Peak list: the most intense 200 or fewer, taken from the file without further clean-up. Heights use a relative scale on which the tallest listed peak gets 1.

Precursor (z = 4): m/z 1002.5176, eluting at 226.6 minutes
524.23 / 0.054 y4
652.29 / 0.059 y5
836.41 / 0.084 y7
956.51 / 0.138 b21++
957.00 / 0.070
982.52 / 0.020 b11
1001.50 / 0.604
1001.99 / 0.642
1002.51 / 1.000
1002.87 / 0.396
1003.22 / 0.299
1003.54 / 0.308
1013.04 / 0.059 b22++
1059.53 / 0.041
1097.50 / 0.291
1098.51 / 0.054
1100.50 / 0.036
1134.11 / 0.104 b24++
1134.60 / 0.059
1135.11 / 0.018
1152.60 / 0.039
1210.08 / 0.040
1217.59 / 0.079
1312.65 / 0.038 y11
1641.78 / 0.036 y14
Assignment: KAGNVAAEGAIAVKTDGTSAVLLEVNSQTDFLALQDDFK, 60%; other, 40%
Neutral mass: 4006.041 Da

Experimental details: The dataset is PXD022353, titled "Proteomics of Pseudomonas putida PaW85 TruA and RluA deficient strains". The specimen is from Pseudomonas putida KT2440. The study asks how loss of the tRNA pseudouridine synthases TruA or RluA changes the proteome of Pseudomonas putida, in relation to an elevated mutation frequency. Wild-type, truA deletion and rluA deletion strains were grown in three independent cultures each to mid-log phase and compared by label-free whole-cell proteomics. Sample details: strain: PaW85 (KT2440 isogenic); material: whole cells; genotype: truA deletion; medium: M9 glucose + casamino acids; time: mid-log phase. Proteins were subjected to digestion with trypsin. These spectra were measured on LTQ Orbitrap XL.